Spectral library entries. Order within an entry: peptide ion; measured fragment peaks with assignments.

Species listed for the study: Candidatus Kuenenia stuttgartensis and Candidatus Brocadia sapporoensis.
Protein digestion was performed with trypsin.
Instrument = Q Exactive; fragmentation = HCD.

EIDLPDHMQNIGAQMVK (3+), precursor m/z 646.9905
136.0764/420;
141.1028/113;
143.1188/127;
144.1027/110;
147.1134/506 (y_1);
157.1343/999;
159.0769/115;
159.0919/231;
161.1293/130;
171.1132/145;
173.0929/137;
175.1203/121;
181.0614/115;
183.1138/253;
185.1295/300;
187.1450/294;
195.0772/160;
197.1294/494;
199.0721/107;
201.0881/307;
201.1243/465;
204.1350/151;
211.1087/103;
213.0877/169;
215.1400/764 (a_2);
216.0994/125;
217.0828/417;
225.1236/217 (b_2-H2O);
226.1559/231;
228.1352/119;
229.1186/229;
231.0985/185;
241.0826/260;
243.1341/102 (b_2);
244.1666/818;
245.0778/560;
246.1824/132 (y_2);
257.1262/123;
258.1087/190;
259.0928/247;
272.1741/101;
300.1574/121;
301.1891/112;
317.2203/97;
340.1516/317 (b_3-H2O);
345.2148/291;
350.1476/180;
356.1111/98;
358.1615/103 (b_3);
374.1205/387;
425.2009/112;
506.3171/201;
536.3112/99;
628.8192/123 (y_11^2+);
633.3417/312 (y_6);
723.2908/112;
734.4513/127;
734.8596/126 (y_13^2+);
735.3555/143 (y_13^2+ 13C);
753.4088/116;
782.3709/111;
860.4692/97 (y_8);
1011.6261/213;
1119.5696/97 (y_10)
Certainty: 0.99